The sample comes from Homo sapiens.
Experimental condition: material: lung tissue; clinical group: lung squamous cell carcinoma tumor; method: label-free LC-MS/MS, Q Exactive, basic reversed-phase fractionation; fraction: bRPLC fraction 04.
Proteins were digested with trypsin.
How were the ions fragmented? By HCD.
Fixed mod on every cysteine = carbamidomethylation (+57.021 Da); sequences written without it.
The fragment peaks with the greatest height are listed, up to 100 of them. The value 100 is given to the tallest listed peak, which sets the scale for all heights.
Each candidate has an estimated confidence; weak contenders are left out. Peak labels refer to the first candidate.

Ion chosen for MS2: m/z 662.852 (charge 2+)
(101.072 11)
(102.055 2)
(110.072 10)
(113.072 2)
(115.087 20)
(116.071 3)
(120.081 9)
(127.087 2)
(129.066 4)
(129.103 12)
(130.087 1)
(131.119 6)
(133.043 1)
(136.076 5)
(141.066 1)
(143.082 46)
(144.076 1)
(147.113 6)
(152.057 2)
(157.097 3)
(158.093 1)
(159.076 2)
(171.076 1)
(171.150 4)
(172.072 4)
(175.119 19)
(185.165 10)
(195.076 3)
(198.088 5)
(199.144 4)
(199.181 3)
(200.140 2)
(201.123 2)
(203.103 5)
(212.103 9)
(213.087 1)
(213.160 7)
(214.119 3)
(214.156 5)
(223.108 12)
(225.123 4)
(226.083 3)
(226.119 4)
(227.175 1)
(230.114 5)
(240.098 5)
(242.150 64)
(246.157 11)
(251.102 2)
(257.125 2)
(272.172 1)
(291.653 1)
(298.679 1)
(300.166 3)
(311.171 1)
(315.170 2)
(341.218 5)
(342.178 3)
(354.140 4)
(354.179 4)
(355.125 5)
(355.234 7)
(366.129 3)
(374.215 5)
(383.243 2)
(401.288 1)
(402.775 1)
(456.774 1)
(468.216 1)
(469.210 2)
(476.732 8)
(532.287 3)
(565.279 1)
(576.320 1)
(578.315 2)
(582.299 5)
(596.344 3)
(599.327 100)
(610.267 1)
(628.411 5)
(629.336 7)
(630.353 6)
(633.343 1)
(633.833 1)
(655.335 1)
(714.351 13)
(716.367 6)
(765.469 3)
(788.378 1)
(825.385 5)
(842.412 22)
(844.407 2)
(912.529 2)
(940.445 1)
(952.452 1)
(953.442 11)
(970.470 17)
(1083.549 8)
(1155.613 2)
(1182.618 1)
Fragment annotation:
- 175.119: y1 +R
- 246.157: y2 +A
- 374.215: y3 +Q
- 599.327: y5 +PQ
- 300.166: y5^2
- 714.351: y6 +D
- 842.412: y7 +Q
- 970.470: y8 +Q
- 1083.549: y9 +L
- 1182.618: y10 +V
- 143.082: b1 +(+43.01)-V
- 242.150: b2 +V
- 355.234: b3 +L
- 158.093: y1-NH3
- 582.299: y5-NH3
- 291.653: y5-NH3^2
- 825.385: y7-NH3
- 952.452: y8-H2O
- 953.442: y8-NH3
- 476.732: y8-H2O^2
- 115.087: a1
- 214.156: a2
- 185.165: internal-VL-CO
- 213.087: internal-DP
- 213.160: internal-VL
- 226.119: internal-PQ
- 257.125: internal-QQ
- 341.218: internal-VLQ
- 354.179: internal-PQQ
- 101.072: Q immonium
First choice: (+43.01)-VVLQQDPQQAR, probability 99%
Chemical formula: C55H93N19O19; Bonds covered: 9 of 10; Species: Homo sapiens